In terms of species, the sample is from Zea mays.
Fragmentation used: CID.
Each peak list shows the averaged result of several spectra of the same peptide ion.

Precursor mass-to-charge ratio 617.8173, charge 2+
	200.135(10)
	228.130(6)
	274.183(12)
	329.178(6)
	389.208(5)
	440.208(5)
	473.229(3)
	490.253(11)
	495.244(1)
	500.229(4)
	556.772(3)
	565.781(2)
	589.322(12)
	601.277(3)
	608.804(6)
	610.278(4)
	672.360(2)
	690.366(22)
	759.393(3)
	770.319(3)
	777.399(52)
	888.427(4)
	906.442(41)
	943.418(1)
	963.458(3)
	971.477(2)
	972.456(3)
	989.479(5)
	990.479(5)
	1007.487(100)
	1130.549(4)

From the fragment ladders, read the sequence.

For the precursor at m/z 617.8173 in charge state 2+, the neutral mass is 1233.620 Da.

With water plus a proton (19.018) as the starting point, the y ladder from the C-terminus reads:
y2 274.183: +255.165 = a gap that could be R + V
y3 389.208: +115.025 = D
y4 490.253: +101.045 = T
y5 589.322: +99.069 = V
y6 690.366: +101.044 = T
y7 777.399: +87.033 = S
y8 906.442: +129.043 = E
y9 1007.487: +101.045 = T
Gap from the last y ion to MH+: 227.14 = a gap that could be A + R, or L/I + N, or Q + V

b ions read from the N-terminal end; the starting point is a proton (1.007):
b2 228.130: +227.123 = a gap that could be A + R, or L/I + N, or Q + V
b3 329.178: +101.048 = T

The steps fix <gap 227.123>TESTVTD<gap 255.165>, where a mass stands for residues that they leave open.

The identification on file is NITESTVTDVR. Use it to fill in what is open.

Gap 227.123 -> NI (227.127)
Gap 255.165 -> VR (255.170)
The peptide's calculated mass is 1233.620 Da.

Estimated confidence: 0.99
Matched peaks: [(1007.487, "y(9)"), (777.399, "y(7)"), (906.442, "y(8)"), (690.366, "y(6)"), (589.322, "y(5)"), (274.183, "y(2)"), (490.253, "y(4)"), (200.135, "a(2)"), (608.804, "prec-H2O++"), (228.130, "b(2)"), (329.178, "b(3)"), (990.479, "y(9)-H2O isotope"), (989.479, "y(9)-H2O"), (440.208, "b(4)-H2O"), (389.208, "y(3)"), (888.427, "y(8)-H2O"), (759.393, "y(7)-H2O"), (473.229, "y(4)-NH3"), (672.360, "y(6)-H2O"), (495.244, "y(9)-H2O++"), (943.418, "b(9)-H2O")]